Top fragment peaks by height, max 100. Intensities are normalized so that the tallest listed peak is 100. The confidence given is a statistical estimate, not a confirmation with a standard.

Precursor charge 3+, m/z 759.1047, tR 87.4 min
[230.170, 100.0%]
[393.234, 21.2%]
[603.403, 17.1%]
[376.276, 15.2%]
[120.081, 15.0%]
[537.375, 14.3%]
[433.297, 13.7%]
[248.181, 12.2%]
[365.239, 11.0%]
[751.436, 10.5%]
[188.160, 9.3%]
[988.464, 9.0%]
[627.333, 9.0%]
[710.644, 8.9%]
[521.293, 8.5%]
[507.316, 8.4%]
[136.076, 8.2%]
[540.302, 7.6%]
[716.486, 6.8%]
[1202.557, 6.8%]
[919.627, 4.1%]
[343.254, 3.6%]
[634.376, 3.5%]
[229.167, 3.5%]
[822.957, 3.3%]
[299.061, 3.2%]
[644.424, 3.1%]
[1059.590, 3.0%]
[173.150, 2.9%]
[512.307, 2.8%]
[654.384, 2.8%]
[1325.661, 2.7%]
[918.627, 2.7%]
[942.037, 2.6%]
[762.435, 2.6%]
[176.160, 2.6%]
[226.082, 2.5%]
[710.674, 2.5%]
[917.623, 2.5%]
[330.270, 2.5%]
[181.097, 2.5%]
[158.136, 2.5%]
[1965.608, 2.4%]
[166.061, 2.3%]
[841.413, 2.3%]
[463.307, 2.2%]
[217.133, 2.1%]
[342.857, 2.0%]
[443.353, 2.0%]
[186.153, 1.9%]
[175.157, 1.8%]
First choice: [TMT6plex]-YFSMTEVDK[TMT6plex]LGIGK[TMT6plex] (prob. 99%)
Monoisotopic mass: 2274.2902 Da | Observed mass: 2274.292 Da | Residues whose order the peaks leave open: M4-E6, V7-D8, G11-I12
Annotation: 376.276 [y_1]; 433.297 [y_2]; 603.403 [y_4]; 716.486 [y_5]; 537.375 [y_6^2]; 644.424 [y_8^2]; 942.037 [y_13^2]; 393.234 [b_1]; 540.302 [b_2]; 627.333 [b_3]; 988.464 [b_6]; 1202.557 [b_8]; 841.413 [b_5-H2O]; 365.239 [a_1]; 512.307 [a_2]; 120.081 [Imm-F]; 136.076 [Imm-Y]; 230.170 [tag ion]

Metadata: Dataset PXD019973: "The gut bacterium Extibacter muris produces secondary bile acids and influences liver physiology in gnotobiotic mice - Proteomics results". Sample source (organism): Mus musculus. Conditions of this sample: material: liver. Proteolytic enzyme: trypsin. The spectra were recorded on Q Exactive HF.